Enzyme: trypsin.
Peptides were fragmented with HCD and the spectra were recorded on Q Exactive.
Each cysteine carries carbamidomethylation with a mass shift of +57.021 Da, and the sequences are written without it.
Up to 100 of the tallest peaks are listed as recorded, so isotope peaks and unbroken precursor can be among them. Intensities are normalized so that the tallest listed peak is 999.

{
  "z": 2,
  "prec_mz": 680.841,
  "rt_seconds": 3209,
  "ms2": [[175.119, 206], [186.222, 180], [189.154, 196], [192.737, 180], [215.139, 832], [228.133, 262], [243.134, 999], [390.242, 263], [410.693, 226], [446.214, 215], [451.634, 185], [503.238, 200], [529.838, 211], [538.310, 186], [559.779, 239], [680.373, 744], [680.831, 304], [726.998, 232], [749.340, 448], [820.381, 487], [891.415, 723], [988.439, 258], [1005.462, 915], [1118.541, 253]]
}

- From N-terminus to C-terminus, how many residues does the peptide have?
  Number of residues: 12.

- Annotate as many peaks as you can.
  175.119 y1 | 390.242 y3 | 749.340 y6 | 820.381 y7 | 410.693 y7++ | 891.415 y8 | 446.214 y8++ | 1005.462 y9 | 503.238 y9++ | 1118.541 y10 | 559.779 y10++ | 243.134 b2 | 988.439 y9-NH3 | 215.139 a2 | 228.133 internal-IN

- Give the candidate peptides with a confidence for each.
  ELINAADEDSKR
Certainty: near certain
Runners-up: none close

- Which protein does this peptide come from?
  ATP synthase subunit b, chloroplastic (atpF, Q6YXK2), residues 109 to 120.

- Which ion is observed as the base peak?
  It is b2 at m/z 243.134: the first 2 residues (EL), charge 1+.